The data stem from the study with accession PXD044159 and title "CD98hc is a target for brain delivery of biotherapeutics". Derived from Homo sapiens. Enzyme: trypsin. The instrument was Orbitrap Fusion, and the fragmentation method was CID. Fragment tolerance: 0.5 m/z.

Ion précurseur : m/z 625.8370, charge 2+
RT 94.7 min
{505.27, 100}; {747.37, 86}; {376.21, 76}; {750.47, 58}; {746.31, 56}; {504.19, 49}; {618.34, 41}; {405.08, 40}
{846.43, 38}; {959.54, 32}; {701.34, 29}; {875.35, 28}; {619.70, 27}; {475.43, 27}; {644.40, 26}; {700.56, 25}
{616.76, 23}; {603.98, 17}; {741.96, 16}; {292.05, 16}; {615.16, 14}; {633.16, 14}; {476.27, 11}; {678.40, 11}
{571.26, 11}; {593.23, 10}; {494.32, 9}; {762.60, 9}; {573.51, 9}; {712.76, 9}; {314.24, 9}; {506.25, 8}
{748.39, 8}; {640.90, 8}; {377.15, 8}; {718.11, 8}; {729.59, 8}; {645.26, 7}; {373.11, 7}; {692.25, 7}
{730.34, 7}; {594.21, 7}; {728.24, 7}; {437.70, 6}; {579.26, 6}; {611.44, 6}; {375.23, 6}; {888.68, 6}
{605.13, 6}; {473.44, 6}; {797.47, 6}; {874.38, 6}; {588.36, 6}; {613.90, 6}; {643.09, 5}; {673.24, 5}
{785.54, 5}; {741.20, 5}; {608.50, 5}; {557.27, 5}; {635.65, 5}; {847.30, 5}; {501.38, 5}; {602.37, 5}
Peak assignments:
b2	292.05
y1	376.21
b3	405.08
b4	504.19
y2	505.27
y2 13C	506.25
b5-H2O	615.16
precursor-H2O(2+)	616.76
y3	618.34
b5	633.16
b6-H2O	728.24
b6	746.31
y4	747.37
y4 13C	748.39
y5	846.43
b7	875.35
y6	959.54
Peptide call: MC(+57.02)LVEIEK(+229.16), almost certain, 99%
Modifications: carbamidomethylation on C2 and a TMT 6/10/11-plex tag on K8
Calculated mass: 1249.6613 Da
Explained intensity: 56%
Bond coverage: 6 of 7
Taxon: Homo sapiens
Order not fixed by the main ion series: M1-C2